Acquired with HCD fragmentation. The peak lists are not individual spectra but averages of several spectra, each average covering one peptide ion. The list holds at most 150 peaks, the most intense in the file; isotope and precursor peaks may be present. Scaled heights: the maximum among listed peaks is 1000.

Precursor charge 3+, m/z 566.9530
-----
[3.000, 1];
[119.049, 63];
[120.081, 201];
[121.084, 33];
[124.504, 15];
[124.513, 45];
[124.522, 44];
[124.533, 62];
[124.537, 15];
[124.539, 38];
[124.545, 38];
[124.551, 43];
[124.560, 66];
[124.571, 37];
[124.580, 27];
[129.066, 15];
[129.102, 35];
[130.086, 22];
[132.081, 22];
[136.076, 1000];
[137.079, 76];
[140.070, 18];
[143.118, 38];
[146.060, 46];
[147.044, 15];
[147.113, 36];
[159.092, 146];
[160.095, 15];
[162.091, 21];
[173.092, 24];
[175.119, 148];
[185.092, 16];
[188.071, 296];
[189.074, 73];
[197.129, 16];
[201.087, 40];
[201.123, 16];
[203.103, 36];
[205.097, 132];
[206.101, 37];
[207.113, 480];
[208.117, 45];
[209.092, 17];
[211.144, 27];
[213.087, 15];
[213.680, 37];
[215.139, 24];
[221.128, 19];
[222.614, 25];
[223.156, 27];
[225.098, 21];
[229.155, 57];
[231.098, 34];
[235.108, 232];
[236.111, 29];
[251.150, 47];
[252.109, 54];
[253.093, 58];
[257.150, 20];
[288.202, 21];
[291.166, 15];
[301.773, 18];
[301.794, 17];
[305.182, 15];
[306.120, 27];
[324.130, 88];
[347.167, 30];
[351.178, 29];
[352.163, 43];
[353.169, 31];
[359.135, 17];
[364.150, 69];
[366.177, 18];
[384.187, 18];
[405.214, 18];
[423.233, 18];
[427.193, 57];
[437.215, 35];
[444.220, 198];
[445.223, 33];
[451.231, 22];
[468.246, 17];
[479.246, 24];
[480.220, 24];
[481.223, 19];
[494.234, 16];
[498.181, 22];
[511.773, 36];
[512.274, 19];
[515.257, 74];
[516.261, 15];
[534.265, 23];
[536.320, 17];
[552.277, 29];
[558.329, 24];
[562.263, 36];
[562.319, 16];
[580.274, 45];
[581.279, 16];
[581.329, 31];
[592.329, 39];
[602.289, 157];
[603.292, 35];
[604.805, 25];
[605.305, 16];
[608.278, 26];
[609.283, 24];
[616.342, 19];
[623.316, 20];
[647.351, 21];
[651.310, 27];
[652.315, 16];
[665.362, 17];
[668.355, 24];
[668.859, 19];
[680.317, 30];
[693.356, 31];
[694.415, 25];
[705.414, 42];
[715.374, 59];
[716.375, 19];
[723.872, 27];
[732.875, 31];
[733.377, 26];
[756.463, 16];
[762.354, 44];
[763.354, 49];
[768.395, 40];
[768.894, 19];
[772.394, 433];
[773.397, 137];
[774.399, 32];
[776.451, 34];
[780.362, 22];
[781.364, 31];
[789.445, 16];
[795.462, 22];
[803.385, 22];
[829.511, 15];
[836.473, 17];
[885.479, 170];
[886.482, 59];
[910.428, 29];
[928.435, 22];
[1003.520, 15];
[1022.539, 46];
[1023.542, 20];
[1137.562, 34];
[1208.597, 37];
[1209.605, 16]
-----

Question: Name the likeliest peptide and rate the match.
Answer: YAEI(me)ADHLGLSAPGDR
Match probability: 0.99

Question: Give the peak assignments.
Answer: 136.076 imm Y | 207.113 a2 | 772.394 y8 | 235.108 b2 | 444.220 y4 | 885.479 y9 | 602.289 y6 | 175.119 y1 | 773.397 y8 M+1 | 324.130 internal ADH | 137.079 imm Y M+1 | 515.257 y5 | 364.150 b3 | 715.374 y7 | 886.482 y9 M+1 | 253.093 internal DH | 229.155 internal EI(me)-CO | 427.193 y4-NH3 | 251.150 internal HL | 1022.539 y10 | 208.117 a2 M+1 | 768.395 y15++ | 201.087 internal AE | 1208.597 y12 | 511.773 y10++ | 437.215 internal ADHL | 603.292 y6 M+1 | 1137.562 y11 | 445.223 y4 M+1 | 774.399 y8 M+2 | 732.875 y14++ | 347.167 y3 | 236.111 b2 M+1 | 223.156 internal HL-CO | 723.872 y14-H2O++ | 733.377 y14++ M+1 | 604.805 y12++ | 222.614 y4++ | 173.092 internal AE-CO | 668.355 y13++ | 451.231 internal I(me)ADH | 225.098 internal DH-CO | 257.150 internal EI(me) | 1023.542 y10 M+1 | 768.894 y15++ M+1 | 716.375 y7 M+1 | 668.859 y13++ M+1 | 512.274 y10++ M+1 | 366.177 internal DHL | 201.123 internal LS | 1209.605 y12 M+1 | 605.305 y12++ M+1 | 516.261 y5 M+1

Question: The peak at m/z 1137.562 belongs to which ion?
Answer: Ion y11 is the peak at m/z 1137.562: the last 11 residues (DHLGLSAPGDR), charge 1+.

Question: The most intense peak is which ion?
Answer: m/z 136.076: imm Y, the immonium ion of tyrosine.